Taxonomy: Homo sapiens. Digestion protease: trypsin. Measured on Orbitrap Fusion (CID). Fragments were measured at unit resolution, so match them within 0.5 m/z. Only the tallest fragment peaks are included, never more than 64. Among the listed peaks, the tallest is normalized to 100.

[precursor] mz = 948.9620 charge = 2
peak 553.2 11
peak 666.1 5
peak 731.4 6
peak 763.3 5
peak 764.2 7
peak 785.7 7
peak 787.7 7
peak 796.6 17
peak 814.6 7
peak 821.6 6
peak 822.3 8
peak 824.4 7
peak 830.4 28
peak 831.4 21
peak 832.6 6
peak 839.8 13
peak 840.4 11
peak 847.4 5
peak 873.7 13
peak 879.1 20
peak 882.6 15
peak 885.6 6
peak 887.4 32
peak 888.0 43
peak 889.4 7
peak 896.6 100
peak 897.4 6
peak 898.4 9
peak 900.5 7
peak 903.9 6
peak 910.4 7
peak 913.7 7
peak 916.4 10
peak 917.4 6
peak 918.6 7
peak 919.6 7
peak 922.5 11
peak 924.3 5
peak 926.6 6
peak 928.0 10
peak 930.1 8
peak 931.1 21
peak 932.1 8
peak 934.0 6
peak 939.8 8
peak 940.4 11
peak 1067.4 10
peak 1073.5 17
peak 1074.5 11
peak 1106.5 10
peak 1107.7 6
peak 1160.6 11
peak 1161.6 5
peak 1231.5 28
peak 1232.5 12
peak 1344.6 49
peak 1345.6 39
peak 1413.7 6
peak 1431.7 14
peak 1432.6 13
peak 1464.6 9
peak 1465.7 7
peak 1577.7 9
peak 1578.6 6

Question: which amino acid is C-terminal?
Residue: serine (S).

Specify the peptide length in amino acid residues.
Its length is 17 residues.

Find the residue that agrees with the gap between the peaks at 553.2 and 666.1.
Observed difference: 112.9. Matching residue: leucine or isoleucine (L/I). Residue mass: 113.1.

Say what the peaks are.
y5 553.2, y6 +L 666.1, y8 +SA 824.4, y10 +DQ 1067.4, y14 1464.6, y15 +L 1577.7, b6 731.4, b7 +V 830.4, b9 +DQ 1073.5, b10 +S 1160.6, b11 +A 1231.5, b12 +L 1344.6, b13 +S 1431.7, b14^2 +C[+57.0215] 796.6, b16^2 +SL 896.6, b13-H2O 1413.7, b16-H2O^2 887.4, precursor-H2O^2 939.8, b9+i 1074.5, b10+i 1161.6, b11+i 1232.5, b12+i 1345.6, b13+i 1432.6, y14+i 1465.7, y15+i 1578.6

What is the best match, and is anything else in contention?
YRLPSNVDQSALSC[+57.0215]SLS
Certainty: 99%

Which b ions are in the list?
b6, b7, b9, b10, b11, b12, b13, b14 and b16.

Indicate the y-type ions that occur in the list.
y5, y6, y8, y10, y14 and y15.